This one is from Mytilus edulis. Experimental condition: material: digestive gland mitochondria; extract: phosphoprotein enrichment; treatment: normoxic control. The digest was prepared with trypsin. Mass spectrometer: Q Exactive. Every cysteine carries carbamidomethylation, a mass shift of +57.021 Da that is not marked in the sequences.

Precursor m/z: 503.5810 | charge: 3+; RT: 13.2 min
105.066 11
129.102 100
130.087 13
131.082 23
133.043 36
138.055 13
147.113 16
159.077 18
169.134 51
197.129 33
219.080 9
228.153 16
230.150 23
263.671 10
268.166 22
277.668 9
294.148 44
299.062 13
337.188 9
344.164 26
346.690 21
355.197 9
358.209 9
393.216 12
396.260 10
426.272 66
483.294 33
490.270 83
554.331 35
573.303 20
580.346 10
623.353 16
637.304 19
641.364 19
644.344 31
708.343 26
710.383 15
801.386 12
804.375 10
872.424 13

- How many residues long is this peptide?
  Peptide length = 14 residues.

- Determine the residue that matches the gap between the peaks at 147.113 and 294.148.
  The gap comes to 147.035. The residue that fits is methionine (M) with oxidation, residue mass 147.035.

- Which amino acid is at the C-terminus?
  K (lysine).

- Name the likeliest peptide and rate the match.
  SAKPVASCAM[Oxidation]PVM[Oxidation]K
Reliability: confident, 99%

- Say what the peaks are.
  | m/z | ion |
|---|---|
| 147.11 | y1 +K |
| 294.15 | y2 +M[Oxidation] |
| 393.22 | y3 +V |
| 490.27 | y4 +P |
| 637.30 | y5 +M[Oxidation] |
| 708.34 | y6 +A |
| 159.08 | b2 +SA |
| 483.29 | b5 +KPV |
| 554.33 | b6 +A |
| 277.67 | b6++ |
| 641.36 | b7 +S |
| 801.39 | b8 +C |
| 872.42 | b9 +A |
| 129.10 | y1-H2O |
| 130.09 | y1-NH3 |
| 230.15 | y2-CH4SO |
| 426.27 | y4-CH4SO |
| 573.30 | y5-CH4SO |
| 644.34 | y6-CH4SO |
| 804.38 | y7-CH4SO |
| 623.35 | b7-H2O |
| 131.08 | a2 |
| 169.13 | int(PV-CO) |
| 197.13 | int(PV) |
| 219.08 | int(AM[Oxidation]) |
| 268.17 | int(PVA) |
| 344.16 | int(M[Oxidation]PV) |
| 355.20 | int(PVAS) |
| 396.26 | int(AKPV) |
| 133.04 | imm(C(cam)) |

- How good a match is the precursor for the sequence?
  Calculated m/z: 503.5805; error: +1.0 ppm.

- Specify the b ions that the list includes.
  b2, b5, b6, b7, b8 and b9.